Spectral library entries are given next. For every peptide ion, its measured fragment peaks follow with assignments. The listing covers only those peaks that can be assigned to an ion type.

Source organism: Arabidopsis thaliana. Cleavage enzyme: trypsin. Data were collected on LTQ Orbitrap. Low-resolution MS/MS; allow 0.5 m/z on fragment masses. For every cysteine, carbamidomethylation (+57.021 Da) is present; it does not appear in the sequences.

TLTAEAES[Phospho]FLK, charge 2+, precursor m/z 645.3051
215.18	7	b2
369.18	6	b4-H2O
498.13	9	b5-H2O
529.35	25	y9-H2O²⁺
538.34	25	y9²⁺
569.33	10	b6-H2O
574.26	12	y4
587.43	100	b6
596.42	42	prec-H3PO4²⁺
636.38	33	prec-H2O²⁺
703.36	8	y5
774.29	25	y6
775.46	14	y6 M+1
886.40	22	y7-NH3
887.34	12	y7-NH3 M+1
903.23	13	y7
904.42	6	y7 M+1
974.37	22	y8
1045.40	5	b10-H3PO4
1075.38	62	y9
1076.48	27	y9 M+1
1125.37	6	b10-H2O
1143.35	12	b10
Match confidence: 0.99

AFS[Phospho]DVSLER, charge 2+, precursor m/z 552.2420
175.19	3	y1
191.23	4	a2
219.18	5	b2
304.28	9	y2
386.15	2	b3
394.31	14	y7-H3PO4²⁺
403.26	2	b4-H3PO4
417.30	8	y3
486.26	3	y4-H2O
501.15	4	b4
502.29	23	b5-H3PO4
503.42	100	prec-H3PO4²⁺
504.34	40	y4
505.40	3	y4 M+1
516.82	5	y8²⁺
543.43	5	prec-H2O²⁺
572.27	3	a5
603.48	8	y5
702.45	3	b7-H3PO4
718.42	7	y6
787.45	8	y7-H3PO4
831.34	3	b8-H3PO4
885.34	20	y7
886.35	6	y7 M+1
Match confidence: 0.99

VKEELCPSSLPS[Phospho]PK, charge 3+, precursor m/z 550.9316
380.20	43	b6²⁺
397.78	6	y8-H3PO4²⁺
428.70	5	b7²⁺
437.79	8	y8-H2O²⁺
446.88	100	y8²⁺
472.29	10	b8²⁺
508.22	50	y4
509.28	8	y4 M+1
517.76	13	y9-H2O²⁺
526.85	35	y9²⁺
563.44	9	b10-H2O²⁺
572.26	11	b10²⁺
599.35	12	b5
621.32	5	y5
708.36	15	y6
712.35	5	y12²⁺
759.34	52	b6
760.40	13	b6 M+1
776.55	5	y13²⁺
856.39	5	b7
874.46	15	y8-H2O
892.39	55	y8
893.50	14	y8 M+1
Match confidence: 0.99

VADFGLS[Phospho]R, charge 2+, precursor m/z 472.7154
171.00	10	b2
258.13	6	a3
286.14	10	b3
342.14	6	y2
405.25	7	a4
423.85	100	prec-H3PO4²⁺
455.19	12	y3
463.55	11	prec-H2O²⁺
512.20	14	y4
659.24	16	y5
676.34	17	y6-H3PO4
774.29	51	y6
775.38	12	y6 M+1
845.34	7	y7
Match confidence: 0.99

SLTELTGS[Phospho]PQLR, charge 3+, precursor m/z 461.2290
173.07	4	a2
201.26	5	b2
291.73	3	y5-H3PO4²⁺
320.21	10	y6-H3PO4²⁺
369.09	6	y6²⁺
370.79	3	y7-H3PO4²⁺
419.70	38	y7²⁺
428.57	100	prec-H3PO4³⁺
431.15	9	b4
513.41	3	y4
542.50	6	y10-H3PO4²⁺
544.28	17	b5
582.41	32	y5-H3PO4 or y10-H2O²⁺
591.26	13	y10²⁺
604.33	3	b11²⁺
645.15	7	b6
740.40	3	y7-H3PO4
853.40	3	y8-H3PO4
Match confidence: 0.99

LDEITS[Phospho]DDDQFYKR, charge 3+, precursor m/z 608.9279
229.11	10	b2
358.15	13	b3
452.34	5	y10³⁺
453.08	6	b4-H2O
471.15	11	b4
486.49	9	y7²⁺
544.11	8	y8²⁺
576.34	19	prec-H3PO4³⁺
578.51	16	y9-H3PO4²⁺
597.61	9	b10-H2O²⁺
627.44	11	y9²⁺
629.04	86	y10-H3PO4²⁺
677.78	35	y10²⁺
685.35	6	y11-H3PO4²⁺
725.47	7	y11-H2O²⁺
734.52	51	y11²⁺
741.11	31	y5
749.73	9	y12-H3PO4²⁺
789.98	100	y12-H2O²⁺
799.05	51	y12²⁺
856.49	41	y6 or y13²⁺
Match confidence: 0.90
Other contenders: LDEIT[Phospho]SDDDQFYKR [0.05]